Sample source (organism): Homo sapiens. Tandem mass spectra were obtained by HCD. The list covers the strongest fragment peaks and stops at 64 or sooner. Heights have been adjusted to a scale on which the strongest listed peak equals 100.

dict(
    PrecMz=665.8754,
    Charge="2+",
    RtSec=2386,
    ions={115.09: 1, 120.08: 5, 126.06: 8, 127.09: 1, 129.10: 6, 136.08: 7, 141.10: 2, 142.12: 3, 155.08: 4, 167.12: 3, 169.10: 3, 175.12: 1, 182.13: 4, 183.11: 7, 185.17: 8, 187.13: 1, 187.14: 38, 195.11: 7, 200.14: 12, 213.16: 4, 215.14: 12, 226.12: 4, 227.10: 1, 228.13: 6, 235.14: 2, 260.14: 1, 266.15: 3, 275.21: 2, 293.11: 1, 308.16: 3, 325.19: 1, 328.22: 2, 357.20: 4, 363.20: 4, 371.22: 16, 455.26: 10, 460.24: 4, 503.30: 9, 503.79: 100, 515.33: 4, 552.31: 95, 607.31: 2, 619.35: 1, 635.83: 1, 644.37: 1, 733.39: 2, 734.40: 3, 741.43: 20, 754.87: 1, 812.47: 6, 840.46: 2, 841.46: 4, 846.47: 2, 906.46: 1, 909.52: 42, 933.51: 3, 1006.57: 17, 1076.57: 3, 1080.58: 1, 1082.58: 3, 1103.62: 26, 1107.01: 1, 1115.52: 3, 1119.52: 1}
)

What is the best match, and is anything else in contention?
QVPPPAPEVQIR
Estimated confidence: 99%
Next best: none found

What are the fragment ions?
ion	m/z
int. PA-28	141.10
int. PP-28	167.12
int. PA	169.10
y1	175.12
int. PP	195.11
a2	200.14
int. PE	227.10
b2	228.13
int. PPA	266.15
b3-17	308.16
b3	325.19
int. PPPA	363.20
y6^2	371.22
y8^2	455.26
y9^2	503.79
y4	515.33
y10^2	552.31
y5	644.37
y6	741.43
y7	812.47
y8	909.52
y9	1006.57
y10	1103.62

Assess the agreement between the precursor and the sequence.
Referenced to the computed m/z of 665.8775, the error is -3.2 ppm.

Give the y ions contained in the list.
y1, y4, y5, y6, y7, y8, y9 and y10.

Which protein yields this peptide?
BRISC and BRCA1-A complex member 1 (BABAM1, Q9NWV8), residues 74 to 85.